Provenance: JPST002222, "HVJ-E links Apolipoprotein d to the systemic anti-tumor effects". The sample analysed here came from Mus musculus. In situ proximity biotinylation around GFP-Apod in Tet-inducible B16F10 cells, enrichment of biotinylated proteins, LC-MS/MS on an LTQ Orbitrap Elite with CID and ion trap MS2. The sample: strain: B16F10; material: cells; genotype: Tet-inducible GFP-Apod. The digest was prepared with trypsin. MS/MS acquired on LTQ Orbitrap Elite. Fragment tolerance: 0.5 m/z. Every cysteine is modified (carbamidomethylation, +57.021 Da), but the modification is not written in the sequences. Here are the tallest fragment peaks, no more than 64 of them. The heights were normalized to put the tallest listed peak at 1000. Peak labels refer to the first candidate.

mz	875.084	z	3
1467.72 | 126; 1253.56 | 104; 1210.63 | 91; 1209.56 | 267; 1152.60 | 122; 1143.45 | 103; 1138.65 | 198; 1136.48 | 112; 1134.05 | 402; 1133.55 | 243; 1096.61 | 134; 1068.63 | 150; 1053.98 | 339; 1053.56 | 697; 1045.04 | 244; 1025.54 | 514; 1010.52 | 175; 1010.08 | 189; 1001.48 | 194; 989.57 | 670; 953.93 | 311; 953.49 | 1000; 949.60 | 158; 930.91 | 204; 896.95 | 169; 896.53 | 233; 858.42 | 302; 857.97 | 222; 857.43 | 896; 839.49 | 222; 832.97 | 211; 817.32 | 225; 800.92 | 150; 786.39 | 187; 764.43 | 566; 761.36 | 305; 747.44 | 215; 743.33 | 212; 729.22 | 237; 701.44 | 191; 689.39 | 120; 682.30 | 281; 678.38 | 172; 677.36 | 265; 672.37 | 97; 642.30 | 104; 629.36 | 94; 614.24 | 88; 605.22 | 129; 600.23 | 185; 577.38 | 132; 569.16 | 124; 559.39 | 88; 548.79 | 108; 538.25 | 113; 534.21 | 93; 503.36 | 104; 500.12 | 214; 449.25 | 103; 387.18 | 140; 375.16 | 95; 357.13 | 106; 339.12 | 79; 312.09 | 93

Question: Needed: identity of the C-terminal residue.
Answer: That is arginine (R).

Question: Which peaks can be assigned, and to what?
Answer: y5 (677.36), y5 2+ (339.12), y6 (764.43), y8 (1025.54), y9 (1138.65), y10 (1209.56), y16 2+ (896.53), y17 2+ (953.49), y18 2+ (1010.08), y19 2+ (1053.56), y20 2+ (1133.55), b5 (605.22), b14 2+ (743.33), b17 2+ (930.91), y3-NH3 (387.18), y6-NH3 (747.44), b12-H2O 2+ (642.30), b14-H2O (1467.72), y10 iso1 (1210.63)

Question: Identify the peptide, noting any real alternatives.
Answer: EDLCSINGAFGHLAIFNSCLQTR
Reliability: 99%

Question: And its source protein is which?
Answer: E3 ubiquitin-protein ligase listerin (Ltn1, Q6A009), residues 1155 to 1177.

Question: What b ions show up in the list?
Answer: b5, b14 and b17.

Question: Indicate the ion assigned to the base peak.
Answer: For m/z 953.49, the assignment is y17 2+: the last 17 residues (NGAFGHLAIFNSCLQTR), charge 2+.